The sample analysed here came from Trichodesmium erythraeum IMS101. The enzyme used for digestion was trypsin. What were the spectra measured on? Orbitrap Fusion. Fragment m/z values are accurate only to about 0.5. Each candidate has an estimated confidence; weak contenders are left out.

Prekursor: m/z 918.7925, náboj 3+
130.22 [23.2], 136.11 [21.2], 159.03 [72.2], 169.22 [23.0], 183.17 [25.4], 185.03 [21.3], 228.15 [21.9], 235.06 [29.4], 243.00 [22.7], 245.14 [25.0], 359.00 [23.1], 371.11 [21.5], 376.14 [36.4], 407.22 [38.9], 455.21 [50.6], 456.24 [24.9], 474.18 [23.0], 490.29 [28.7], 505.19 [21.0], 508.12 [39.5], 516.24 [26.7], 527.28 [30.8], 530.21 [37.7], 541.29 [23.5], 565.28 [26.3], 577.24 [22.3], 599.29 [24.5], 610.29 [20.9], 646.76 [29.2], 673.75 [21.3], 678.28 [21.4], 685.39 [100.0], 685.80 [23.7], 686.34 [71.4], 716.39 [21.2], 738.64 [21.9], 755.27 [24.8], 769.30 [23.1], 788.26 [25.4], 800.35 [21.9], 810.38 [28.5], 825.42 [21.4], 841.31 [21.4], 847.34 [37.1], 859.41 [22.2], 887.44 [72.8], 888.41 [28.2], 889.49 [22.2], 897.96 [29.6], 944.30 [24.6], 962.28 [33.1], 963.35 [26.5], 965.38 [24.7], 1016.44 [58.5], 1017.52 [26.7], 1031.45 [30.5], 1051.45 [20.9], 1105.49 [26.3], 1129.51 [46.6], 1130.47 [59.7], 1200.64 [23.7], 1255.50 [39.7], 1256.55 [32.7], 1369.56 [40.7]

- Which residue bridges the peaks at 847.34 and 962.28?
  Difference 114.94, in line with aspartate (D) (residue mass 115.03).

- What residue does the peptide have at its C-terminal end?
  Lysine, written K.

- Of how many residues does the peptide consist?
  Residues: 26.

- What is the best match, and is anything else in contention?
  #1 SM(ox)TGDPLEDPPVLWAIESDPVLAGTK - 99%

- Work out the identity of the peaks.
  159.03 is Imm-W, 235.06 is b2, 245.14 is y5++, 376.14 is y4, 508.12 is b5, 530.21 is b10++, 565.28 is y11++, 685.39 is y7, 800.35 is y8 or y15++, 847.34 is b8, 887.44 is y9, 888.41 is y9 iso1, 944.30 is b9-H2O, 962.28 is b9, 1016.44 is y10, 1017.52 is y10 iso1, 1129.51 is y11, 1200.64 is y12, 1255.50 is b12, 1256.55 is b12 iso1

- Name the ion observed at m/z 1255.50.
  The annotation at m/z 1255.50 is b12, which stands for the first 12 residues (SMTGDPLEDPPV), charge 1+.

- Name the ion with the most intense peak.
  Identity of m/z 685.39: y7 - the last 7 residues (PVLAGTK), charge 1+.